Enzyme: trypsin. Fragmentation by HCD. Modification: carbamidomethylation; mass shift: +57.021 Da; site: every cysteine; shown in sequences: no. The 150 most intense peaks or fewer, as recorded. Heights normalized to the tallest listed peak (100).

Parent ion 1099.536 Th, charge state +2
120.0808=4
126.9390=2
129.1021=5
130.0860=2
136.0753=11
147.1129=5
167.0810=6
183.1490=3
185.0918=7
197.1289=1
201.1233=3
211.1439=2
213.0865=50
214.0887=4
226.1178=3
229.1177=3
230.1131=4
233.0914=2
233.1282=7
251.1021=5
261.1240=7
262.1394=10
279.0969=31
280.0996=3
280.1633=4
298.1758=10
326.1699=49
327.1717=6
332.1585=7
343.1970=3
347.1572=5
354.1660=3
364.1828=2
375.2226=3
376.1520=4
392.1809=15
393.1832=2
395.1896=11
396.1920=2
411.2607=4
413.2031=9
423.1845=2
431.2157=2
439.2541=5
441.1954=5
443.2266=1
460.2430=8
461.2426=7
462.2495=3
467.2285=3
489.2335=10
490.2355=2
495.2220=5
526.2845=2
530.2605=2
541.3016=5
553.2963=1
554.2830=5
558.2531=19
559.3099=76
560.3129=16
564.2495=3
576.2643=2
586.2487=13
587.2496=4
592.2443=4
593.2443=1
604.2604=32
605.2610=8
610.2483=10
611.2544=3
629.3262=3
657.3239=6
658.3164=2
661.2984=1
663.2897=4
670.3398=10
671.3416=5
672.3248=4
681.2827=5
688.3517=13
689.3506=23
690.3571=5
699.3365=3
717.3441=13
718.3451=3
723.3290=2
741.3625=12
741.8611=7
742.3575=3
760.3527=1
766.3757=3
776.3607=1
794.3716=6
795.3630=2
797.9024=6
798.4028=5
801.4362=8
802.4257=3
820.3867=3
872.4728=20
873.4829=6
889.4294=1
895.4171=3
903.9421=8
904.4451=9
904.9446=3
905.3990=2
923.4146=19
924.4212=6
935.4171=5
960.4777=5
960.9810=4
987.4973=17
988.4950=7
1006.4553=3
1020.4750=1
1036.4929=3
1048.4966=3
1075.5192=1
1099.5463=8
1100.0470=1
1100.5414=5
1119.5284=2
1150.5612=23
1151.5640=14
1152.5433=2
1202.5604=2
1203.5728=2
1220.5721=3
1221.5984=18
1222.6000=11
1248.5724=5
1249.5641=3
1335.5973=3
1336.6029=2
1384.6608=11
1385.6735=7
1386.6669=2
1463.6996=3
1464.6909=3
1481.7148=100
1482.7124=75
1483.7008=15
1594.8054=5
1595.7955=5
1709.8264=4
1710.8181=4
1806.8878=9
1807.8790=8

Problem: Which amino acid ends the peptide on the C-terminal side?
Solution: Lysine, K.

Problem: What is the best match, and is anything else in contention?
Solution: YDLPDLPYAYDALEPSIDK (confident, 99%)

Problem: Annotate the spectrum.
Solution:
129.1021	y1-H2O
130.0860	y1-NH3
136.0753	Y immonium
147.1129	y1
167.0810	int PS-H2O
183.1490	int LP-CO
185.0918	int PS
201.1233	int SI
211.1439	int LP
213.0865	int PD
214.0887	int PD M+1
229.1177	int DL
233.1282	int PY-CO
251.1021	a2
261.1240	int PY
262.1394	y2
279.0969	b2
280.0996	b2 M+1
280.1633	int PSI-H2O
298.1758	int PSI
326.1699	int DLP
327.1717	int DLP M+1
332.1585	int PYA
364.1828	a3
375.2226	y3
392.1809	b3
393.1832	b3 M+1
413.2031	int PSID
439.2541	int LPDL
441.1954	int DLPD
489.2335	b4
490.2355	b4 M+1
495.2220	int PYAY
541.3016	y5-H2O
559.3099	y5
560.3129	y5 M+1
576.2643	a5
586.2487	b5-H2O
587.2496	b5-H2O M+1
604.2604	b5
605.2610	b5 M+1
610.2483	int PYAYD
611.2544	int PYAYD M+1
657.3239	int PDLPYA
670.3398	y6-H2O
671.3416	y6-H2O M+1
681.2827	int PYAYDA
688.3517	y6
689.3506	a6
690.3571	a6 M+1
699.3365	b6-H2O
717.3441	b6
718.3451	b6 M+1
741.3625	y13(2+)
741.8611	y13(2+) M+1
742.3575	y13(2+) M+2
797.9024	y14(2+)
798.4028	y14(2+) M+1
801.4362	y7
872.4728	y8
873.4829	y8 M+1
903.9421	y16(2+)
904.4451	y16(2+) M+1
904.9446	y16(2+) M+2
960.4777	y17(2+)
960.9810	y17(2+) M+1
987.4973	y9
988.4950	y9 M+1
1048.4966	b9
1150.5612	y10
1151.5640	y10 M+1
1221.5984	y11
1222.6000	y11 M+1
1384.6608	y12
1385.6735	y12 M+1
1386.6669	y12 M+2
1463.6996	y13-H2O
1464.6909	y13-H2O M+1
1481.7148	y13
1482.7124	y13 M+1
1594.8054	y14
1595.7955	y14 M+1
1709.8264	y15
1710.8181	y15 M+1
1806.8878	y16
1807.8790	y16 M+1

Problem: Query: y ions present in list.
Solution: y1, y2, y3, y5, y6, y7, y8, y9, y10, y11, y12, y13, y14, y15, y16 and y17.

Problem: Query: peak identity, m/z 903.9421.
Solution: The peak at m/z 903.9421 is assigned to y16(2+), which represents the last 16 residues (PDLPYAYDALEPSIDK), charge 2+.

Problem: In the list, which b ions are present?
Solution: b2, b3, b4, b5, b6 and b9.

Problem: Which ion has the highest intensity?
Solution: At m/z 1481.7148: y13, corresponding to the last 13 residues (PYAYDALEPSIDK), charge 1+.